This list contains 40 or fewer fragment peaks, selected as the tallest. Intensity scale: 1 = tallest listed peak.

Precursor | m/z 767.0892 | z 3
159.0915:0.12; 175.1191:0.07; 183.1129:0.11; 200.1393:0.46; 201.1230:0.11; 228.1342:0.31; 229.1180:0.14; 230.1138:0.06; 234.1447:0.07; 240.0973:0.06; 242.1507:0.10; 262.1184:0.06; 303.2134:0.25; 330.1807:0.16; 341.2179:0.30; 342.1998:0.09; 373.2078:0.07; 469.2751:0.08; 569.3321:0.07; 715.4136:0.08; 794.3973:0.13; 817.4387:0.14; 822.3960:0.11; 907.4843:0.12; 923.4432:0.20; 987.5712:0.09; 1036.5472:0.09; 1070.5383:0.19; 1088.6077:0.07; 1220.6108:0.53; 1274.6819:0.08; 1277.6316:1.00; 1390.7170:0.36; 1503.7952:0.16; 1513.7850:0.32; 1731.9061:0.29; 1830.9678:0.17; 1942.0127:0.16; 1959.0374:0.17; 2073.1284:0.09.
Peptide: NLLQVVELLGPSLTSTDTDKR [0.99]
Mods: none | Formula: C99H171N27O35 | Monoisotopic mass: 2298.2431 Da | Matched intensity: 73% | Backbone bonds with an ion: 12 of 20 | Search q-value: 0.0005 | From protein: MMS19 nucleotide excision repair protein (NEMVEDRAFT_v1g212030, A7SGP8) | Protein positions: 25-45 | Taxon: Nematostella vectensis | Precursor neutral mass: 2298.246 Da
Labelled peaks:
m/z 175.1191: y1
m/z 303.2134: y2
m/z 822.3960: y7
m/z 923.4432: y8
m/z 1220.6108: y11
m/z 1277.6316: y12
m/z 1390.7170: y13
m/z 1503.7952: y14
m/z 1731.9061: y16
m/z 1830.9678: y17
m/z 1959.0374: y18
m/z 228.1342: b2
m/z 341.2179: b3
m/z 469.2751: b4
m/z 907.4843: y17-NH3^2+
m/z 1942.0127: y18-NH3
m/z 200.1393: a2
m/z 183.1129: internal-SL-H2O
m/z 201.1230: internal-SL
m/z 229.1180: internal-VE
m/z 242.1507: internal-LQ
m/z 342.1998: internal-VEL

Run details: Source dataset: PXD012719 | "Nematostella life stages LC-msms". The sample originates from Nematostella vectensis. Cleavage enzyme: trypsin. Recorded on Q Exactive. Fragments with a clear isotope pattern were recalculated as singly charged ions.